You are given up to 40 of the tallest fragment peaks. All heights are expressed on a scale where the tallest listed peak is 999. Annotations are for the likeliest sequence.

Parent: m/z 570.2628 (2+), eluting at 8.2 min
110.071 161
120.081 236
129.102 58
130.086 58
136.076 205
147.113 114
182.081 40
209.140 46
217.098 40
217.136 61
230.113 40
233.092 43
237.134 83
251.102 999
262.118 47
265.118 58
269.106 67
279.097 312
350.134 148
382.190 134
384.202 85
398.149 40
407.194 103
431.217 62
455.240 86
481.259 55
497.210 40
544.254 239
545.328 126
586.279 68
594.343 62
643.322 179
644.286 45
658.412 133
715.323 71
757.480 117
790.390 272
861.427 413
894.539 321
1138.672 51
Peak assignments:
147.113: y1 +K
407.194: y3 +ME
544.254: y4 +H
643.322: y5 +V
790.390: y6 +F
861.427: y7 +A
431.217: y7(2+)
279.097: b2 +DY
350.134: b3 +A
129.102: y1-H2O
130.086: y1-NH3
715.323: b6-H2O
251.102: a2
209.140: VH-CO internal
237.134: VH internal
269.106: HM internal
384.202: FVH internal
398.149: HME internal
455.240: AFVH internal
110.071: immonium H
120.081: immonium F
136.076: immonium Y
Leading candidate: DYAFVHMEK
Posterior probability: 99%
Mods: none; Monoisotopic mass: 1138.5117 Da; Precursor error: -0.6 ppm; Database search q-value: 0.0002; Precursor neutral mass: 1138.511 Da
Likely also present: MLHVLPSTIK, charge 2, m/z 569.84; its peaks: b3 382.190, b4 481.259, y5 545.328, b5 594.343, y6 658.412, y7 757.480, y8 894.539

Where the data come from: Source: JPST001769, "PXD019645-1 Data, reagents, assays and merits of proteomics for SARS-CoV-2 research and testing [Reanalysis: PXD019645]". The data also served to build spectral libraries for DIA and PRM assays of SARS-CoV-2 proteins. Digestion: trypsin. Spectra from Orbitrap Fusion Lumos.